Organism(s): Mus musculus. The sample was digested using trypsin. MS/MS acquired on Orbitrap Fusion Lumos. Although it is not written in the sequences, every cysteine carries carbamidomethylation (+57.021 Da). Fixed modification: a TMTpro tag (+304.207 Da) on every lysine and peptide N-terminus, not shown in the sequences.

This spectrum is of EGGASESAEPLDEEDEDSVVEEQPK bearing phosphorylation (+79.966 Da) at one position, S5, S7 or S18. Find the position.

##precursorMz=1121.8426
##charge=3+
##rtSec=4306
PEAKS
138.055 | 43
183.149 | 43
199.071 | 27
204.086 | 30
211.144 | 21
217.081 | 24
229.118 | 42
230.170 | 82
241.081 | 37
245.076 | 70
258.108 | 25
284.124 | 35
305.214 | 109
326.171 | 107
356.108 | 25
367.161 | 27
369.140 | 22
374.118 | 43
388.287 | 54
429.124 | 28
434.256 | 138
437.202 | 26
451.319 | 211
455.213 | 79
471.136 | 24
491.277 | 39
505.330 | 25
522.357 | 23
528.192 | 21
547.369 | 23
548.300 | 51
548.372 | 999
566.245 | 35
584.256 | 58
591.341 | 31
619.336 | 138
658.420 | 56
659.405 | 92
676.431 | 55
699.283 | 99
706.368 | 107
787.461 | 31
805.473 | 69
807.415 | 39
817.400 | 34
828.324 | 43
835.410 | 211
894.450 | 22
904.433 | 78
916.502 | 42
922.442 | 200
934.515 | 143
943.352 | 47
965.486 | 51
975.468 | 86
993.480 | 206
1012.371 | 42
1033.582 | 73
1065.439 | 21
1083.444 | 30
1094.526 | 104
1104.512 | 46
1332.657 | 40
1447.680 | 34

The modification is located at S18, i.e. EGGASESAEPLDEEDEDS(+79.97)VVEEQPK. On the basis of b7 at 922.442, b8 at 993.480 and b11 at 1332.657, the site that fits is S18, not S7. Modification at S18 explains b6 at 835.410, b7 at 922.442 and b8 at 993.480; modification at S5 does not.

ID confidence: 99%
Marked peaks:
  451.319 y1
  548.372 y2
  676.431 y3
  805.473 y4
  934.515 y5
  1033.582 y6
  434.256 b1
  491.277 b2
  548.300 b3
  619.336 b4
  706.368 b5
  835.410 b6
  922.442 b7
  993.480 b8
  1332.657 b11
  1447.680 b12
  658.420 y3-H2O
  659.405 y3-NH3
  787.461 y4-H2O
  916.502 y5-H2O
  817.400 b6-H2O
  904.433 b7-H2O
  975.468 b8-H2O
  1104.512 b9-H2O
  591.341 a4
  807.415 a6
  894.450 a7
  965.486 a8
  183.149 internal-PL-CO
  199.071 internal-SE-H2O
  211.144 internal-PL
  217.081 internal-SE
  229.118 internal-LD
  245.076 internal-DE
  258.108 internal-EQ
  326.171 internal-PLD
  356.108 internal-DEE-H2O
  374.118 internal-DEE
  455.213 internal-EPLD
  584.256 internal-PLDEE
  699.283 internal-PLDEED
  305.214 cleaved tag